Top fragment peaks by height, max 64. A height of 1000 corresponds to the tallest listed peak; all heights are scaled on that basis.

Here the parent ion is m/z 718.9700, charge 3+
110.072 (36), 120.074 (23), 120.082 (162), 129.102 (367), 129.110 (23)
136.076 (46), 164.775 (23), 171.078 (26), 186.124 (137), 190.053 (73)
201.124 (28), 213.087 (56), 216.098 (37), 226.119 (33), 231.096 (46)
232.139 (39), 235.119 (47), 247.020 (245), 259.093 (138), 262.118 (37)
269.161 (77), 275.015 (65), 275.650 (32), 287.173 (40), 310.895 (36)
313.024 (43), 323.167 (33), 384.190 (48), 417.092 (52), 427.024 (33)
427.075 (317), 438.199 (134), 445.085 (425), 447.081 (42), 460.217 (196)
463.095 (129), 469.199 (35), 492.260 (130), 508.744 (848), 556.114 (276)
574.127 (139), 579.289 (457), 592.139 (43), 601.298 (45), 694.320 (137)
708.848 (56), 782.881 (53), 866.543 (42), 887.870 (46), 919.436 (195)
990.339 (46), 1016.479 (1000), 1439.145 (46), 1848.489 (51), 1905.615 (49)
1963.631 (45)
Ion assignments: 232.139: y2 +GR, 492.260: y4 +PY, 579.289: y5 +S, 694.320: y6 +D, 919.436: y8 +PQ, 460.217: y8^2+, 1016.479: y9 +P, 508.744: y9^2+, 213.087: int TE-18, 216.098: int NT, 226.119: int QP, 231.096: int TE, 262.118: int FN, 384.190: int TGQP, 438.199: int PPQD, 120.082: imm. F, 136.076: imm. Y
Best match: SC(+57.02)NTEFNTGQPPQDSPYGR, 0.90
PTMs: carbamidomethylation on C2
Formula: C89H131N27O34S
Monoisotopic mass: 2153.9072 Da
Precursor error: -8.8 ppm
Explained intensity: 51%
From protein: Phytanoyl-CoA hydroxylase-interacting protein (PHYHIP, Q92561)
Position in protein: 185-203
Organism: Homo sapiens

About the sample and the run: Sampled organism(s): Homo sapiens. Fragmentation was carried out by HCD.